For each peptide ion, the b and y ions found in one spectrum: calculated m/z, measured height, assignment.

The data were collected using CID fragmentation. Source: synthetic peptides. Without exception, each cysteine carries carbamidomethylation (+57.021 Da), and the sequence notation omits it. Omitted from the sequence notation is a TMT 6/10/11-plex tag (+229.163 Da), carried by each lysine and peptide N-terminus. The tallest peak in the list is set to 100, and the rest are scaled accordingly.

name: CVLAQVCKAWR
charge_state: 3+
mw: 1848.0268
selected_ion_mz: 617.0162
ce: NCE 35
mz_values: [175.119, 361.198, 390.201, 395.250, 432.235, 475.266, 489.269, 524.800, 588.829, 602.353, 624.348, 673.390, 680.890, 709.407, 730.424, 744.925, 789.493, 801.449, 837.965, 900.517, 949.524, 1048.592, 1060.548, 1176.651, 1247.688, 1360.772, 1459.840]
intensity_values: [6, 12, 32, 5, 26, 14, 47, 18, 47, 96, 16, 38, 43, 75, 73, 79, 8, 62, 100, 14, 14, 9, 6, 5, 6, 3, 1]
label: ["y1+", "y2+", "b1+", "y4++", "y3+", "y5++", "b2+", "y6++", "y7++", "b3+", "y8++", "b4+", "y9++", "b8++", "y10++", "b9++", "y4+", "b5+", "b10++", "b6+", "y5+", "y6+", "b7+", "y7+", "y8+", "y9+", "y10+"]

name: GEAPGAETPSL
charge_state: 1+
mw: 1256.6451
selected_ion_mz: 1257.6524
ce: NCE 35
mz_values: [416.234, 417.234, 487.271, 584.324, 641.346, 712.383, 771.388, 841.425, 842.425, 942.473, 1039.526, 1126.558]
intensity_values: [16, 1, 28, 2, 10, 23, 35, 76, 14, 100, 2, 14]
label: ["b2+", "y4+", "b3+", "b4+", "b5+", "b6+", "y8+", "b7+", "y9+", "b8+", "b9+", "b10+"]

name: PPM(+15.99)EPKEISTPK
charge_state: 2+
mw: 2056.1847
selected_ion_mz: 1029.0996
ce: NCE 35
mz_values: [376.276, 473.328, 571.311, 574.376, 577.836, 630.900, 642.357, 661.408, 679.426, 698.899, 700.354, 742.415, 743.948, 774.492, 792.939, 797.406, 817.465, 841.465, 903.535, 1154.664, 1283.707, 1357.846, 1396.791, 1483.823, 1486.888, 1584.871, 1681.923, 1730.976]
intensity_values: [14, 100, 3, 12, 1, 1, 1, 26, 12, 2, 26, 6, 3, 25, 11, 2, 2, 2, 6, 5, 19, 56, 16, 14, 4, 37, 2, 10]
label: ["y1+", "y2+", "b3+", "y3+", "b6++", "y7++", "b7++", "y4+", "y8++", "b8++", "b4+", "b9++", "y9++", "y5+", "b10++", "b5+", "y10++", "b11++", "y6+", "b6+", "b7+", "y8+", "b8+", "b9+", "y9+", "b10+", "b11+", "y11+"]

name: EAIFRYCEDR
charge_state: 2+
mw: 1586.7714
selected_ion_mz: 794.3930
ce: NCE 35
mz_values: [290.146, 359.213, 419.188, 430.250, 505.287, 523.230, 543.334, 579.219, 585.302, 615.290, 649.824, 690.402, 707.337, 742.282, 846.503, 898.384, 1009.567, 1169.598, 1229.573, 1298.640, 1413.667]
intensity_values: [16, 9, 2, 3, 1, 1, 7, 2, 3, 50, 3, 5, 67, 8, 7, 1, 3, 2, 7, 37, 100]
label: ["y2+", "b1+", "y3+", "b2+", "b6++", "y7++", "b3+", "y4+", "b7++", "y9++", "b8++", "b4+", "b9++", "y5+", "b5+", "y6+", "b6+", "b7+", "y9+", "b8+", "b9+"]

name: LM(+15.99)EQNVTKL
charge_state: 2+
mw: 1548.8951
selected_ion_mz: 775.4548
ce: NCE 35
mz_values: [343.254, 489.360, 590.407, 619.332, 689.476, 709.908, 803.519, 931.577, 960.502]
intensity_values: [22, 11, 33, 11, 11, 100, 11, 22, 11]
label: ["b1+", "y2+", "y3+", "b3+", "y4+", "b8++", "y5+", "y6+", "b6+"]

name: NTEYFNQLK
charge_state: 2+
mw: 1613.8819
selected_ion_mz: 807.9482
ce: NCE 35
mz_values: [344.213, 376.276, 445.261, 489.360, 574.303, 617.418, 731.461, 737.367, 878.530, 884.435, 998.478, 1041.593, 1126.537, 1170.636, 1239.621, 1271.683]
intensity_values: [34, 74, 37, 50, 88, 34, 59, 72, 76, 40, 37, 100, 64, 27, 51, 35]
label: ["b1+", "y1+", "b2+", "y2+", "b3+", "y3+", "y4+", "b4+", "y5+", "b5+", "b6+", "y6+", "b7+", "y7+", "b8+", "y8+"]

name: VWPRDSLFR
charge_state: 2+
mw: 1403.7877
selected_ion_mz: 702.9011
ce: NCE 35
mz_values: [329.239, 442.253, 445.746, 485.769, 515.318, 522.303, 538.785, 542.311, 615.845, 637.330, 768.472, 883.499, 890.484, 1076.564, 1083.615, 1230.683]
intensity_values: [14, 7, 1, 2, 12, 100, 4, 4, 11, 42, 7, 87, 6, 5, 3, 21]
label: ["b1+", "b5++", "y7++", "b6++", "b2+", "y4+", "y8++", "b7++", "b8++", "y5+", "b4+", "b5+", "y7+", "y8+", "b7+", "b8+"]

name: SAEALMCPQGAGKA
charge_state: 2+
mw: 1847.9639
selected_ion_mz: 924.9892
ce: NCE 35
mz_values: [317.202, 388.239, 447.313, 504.334, 517.282, 575.371, 588.319, 631.333, 632.393, 701.403, 760.451, 832.444, 857.504, 880.465, 992.474, 1017.535, 1148.575, 1217.586, 1261.659, 1274.607, 1332.697, 1345.644, 1402.666, 1461.739, 1532.776]
intensity_values: [5, 7, 4, 16, 36, 7, 44, 1, 23, 64, 4, 53, 100, 62, 52, 55, 44, 9, 19, 5, 21, 10, 3, 5, 5]
label: ["b1+", "b2+", "y2+", "y3+", "b3+", "y4+", "b4+", "y10++", "y5+", "b5+", "y6+", "b6+", "y7+", "b13++", "b7+", "y8+", "y9+", "b9+", "y10+", "b10+", "y11+", "b11+", "b12+", "y12+", "y13+"]

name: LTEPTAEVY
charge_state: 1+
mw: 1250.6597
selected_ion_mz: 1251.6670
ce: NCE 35
mz_values: [444.302, 573.345, 670.397, 679.330, 771.445, 842.482, 909.420, 971.525, 1070.593]
intensity_values: [8, 56, 3, 6, 15, 30, 1, 100, 93]
label: ["b2+", "b3+", "b4+", "y6+", "b5+", "b6+", "y8+", "b7+", "b8+"]

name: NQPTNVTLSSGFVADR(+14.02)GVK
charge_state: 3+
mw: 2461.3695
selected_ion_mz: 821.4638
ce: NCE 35
mz_values: [344.213, 351.745, 376.276, 409.258, 444.777, 472.272, 475.344, 494.311, 532.366, 567.845, 569.324, 596.356, 639.872, 670.372, 683.388, 702.482, 739.930, 784.415, 790.454, 839.988, 883.484, 888.546, 897.010, 947.533, 966.013, 984.531, 987.615, 994.524, 996.060, 1044.058, 1060.089, 1097.615, 1134.683, 1184.647, 1191.705, 1271.679, 1278.737, 1328.701, 1365.769, 1475.769, 1478.853, 1574.838, 1579.901, 1645.875, 1760.902]
intensity_values: [14, 53, 16, 3, 11, 34, 6, 2, 18, 3, 3, 4, 6, 8, 11, 13, 12, 14, 32, 10, 19, 7, 9, 7, 13, 10, 12, 2, 100, 10, 11, 7, 2, 2, 3, 2, 5, 3, 8, 2, 2, 2, 2, 1, 9]
label: ["b1+", "y4++", "y1+", "y5++", "y6++", "b2+", "y2+", "y7++", "y3+", "y8++", "b3+", "y9++", "y10++", "b4+", "y11++", "y4+", "y12++", "b5+", "y13++", "y14++", "b6+", "y6+", "y15++", "y16++", "b16++", "b7+", "y7+", "b17++", "y17++", "b18++", "y18++", "b8+", "y8+", "b9+", "y9+", "b10+", "y10+", "b11+", "y11+", "b12+", "y12+", "b13+", "y13+", "b14+", "b15+"]